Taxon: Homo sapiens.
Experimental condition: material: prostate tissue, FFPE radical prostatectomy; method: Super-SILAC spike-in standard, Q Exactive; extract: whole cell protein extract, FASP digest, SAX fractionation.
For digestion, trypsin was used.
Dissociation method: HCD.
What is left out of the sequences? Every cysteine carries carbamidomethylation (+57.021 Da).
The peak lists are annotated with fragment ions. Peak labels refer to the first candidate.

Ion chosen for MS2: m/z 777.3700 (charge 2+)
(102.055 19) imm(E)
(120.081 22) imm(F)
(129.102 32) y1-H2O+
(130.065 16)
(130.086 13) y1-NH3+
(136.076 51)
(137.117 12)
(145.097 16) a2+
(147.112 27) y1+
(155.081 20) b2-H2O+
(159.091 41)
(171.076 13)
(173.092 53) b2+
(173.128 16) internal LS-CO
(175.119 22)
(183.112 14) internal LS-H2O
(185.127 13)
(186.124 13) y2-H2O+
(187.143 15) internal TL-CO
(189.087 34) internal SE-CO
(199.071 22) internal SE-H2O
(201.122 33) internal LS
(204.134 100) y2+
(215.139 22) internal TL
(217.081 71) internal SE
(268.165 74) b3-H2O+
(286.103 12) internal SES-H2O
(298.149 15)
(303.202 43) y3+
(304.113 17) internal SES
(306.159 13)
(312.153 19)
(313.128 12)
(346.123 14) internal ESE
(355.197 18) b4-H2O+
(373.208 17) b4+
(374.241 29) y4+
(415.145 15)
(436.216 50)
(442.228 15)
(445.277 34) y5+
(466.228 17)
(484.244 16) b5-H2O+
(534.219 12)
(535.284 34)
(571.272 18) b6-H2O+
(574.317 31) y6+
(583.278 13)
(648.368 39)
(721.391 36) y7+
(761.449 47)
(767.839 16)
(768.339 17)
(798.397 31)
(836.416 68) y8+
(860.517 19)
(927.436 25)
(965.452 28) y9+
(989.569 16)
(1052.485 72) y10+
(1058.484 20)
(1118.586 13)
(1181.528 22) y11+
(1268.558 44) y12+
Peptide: ATLSESEN[Deamidated]FEAAVGK
Estimated probability: 99%
Precursor error: -0.2 ppm | Taxon: Homo sapiens | Observed mass: 1552.725 Da | Residues whose order the peaks leave open: A1-T2